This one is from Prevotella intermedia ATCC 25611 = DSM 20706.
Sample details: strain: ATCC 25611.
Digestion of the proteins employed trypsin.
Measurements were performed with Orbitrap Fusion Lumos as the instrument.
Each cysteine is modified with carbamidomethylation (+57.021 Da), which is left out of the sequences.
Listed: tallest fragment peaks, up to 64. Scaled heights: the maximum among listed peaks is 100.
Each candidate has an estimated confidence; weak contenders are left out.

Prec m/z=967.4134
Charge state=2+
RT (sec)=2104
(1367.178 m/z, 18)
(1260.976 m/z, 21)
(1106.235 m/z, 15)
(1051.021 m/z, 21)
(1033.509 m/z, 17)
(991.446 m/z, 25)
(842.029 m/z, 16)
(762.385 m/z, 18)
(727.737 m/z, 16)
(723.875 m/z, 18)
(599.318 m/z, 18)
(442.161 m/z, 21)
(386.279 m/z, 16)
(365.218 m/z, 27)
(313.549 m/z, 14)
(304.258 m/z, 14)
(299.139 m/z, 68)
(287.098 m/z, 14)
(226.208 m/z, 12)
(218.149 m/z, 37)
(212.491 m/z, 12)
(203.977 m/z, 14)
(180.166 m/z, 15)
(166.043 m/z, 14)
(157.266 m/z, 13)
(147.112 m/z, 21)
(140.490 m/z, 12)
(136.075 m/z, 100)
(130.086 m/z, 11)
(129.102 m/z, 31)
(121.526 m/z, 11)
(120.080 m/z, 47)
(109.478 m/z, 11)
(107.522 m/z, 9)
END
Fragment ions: y1 +K at 147.112; y2 +A at 218.149; y3 +F at 365.218; y5 +SF at 599.318; y6 +Y at 762.385; y8 +ND at 991.446; b3 +YYD at 442.161; y1-H2O at 129.102; y1-NH3 at 130.086; a2 at 299.139; int(DGN) at 287.098; immonium F at 120.080; immonium Y at 136.075
Candidates:
- YYDSDGNKNDYSFFAK 0.90
Formula: C88H116N20O30 | Theoretical neutral mass: 1932.8166 Da | Precursor mass error: -2.3 ppm | Explained intensity: 59% | Bond coverage: 7 of 15 | Neutral mass: 1932.812 Da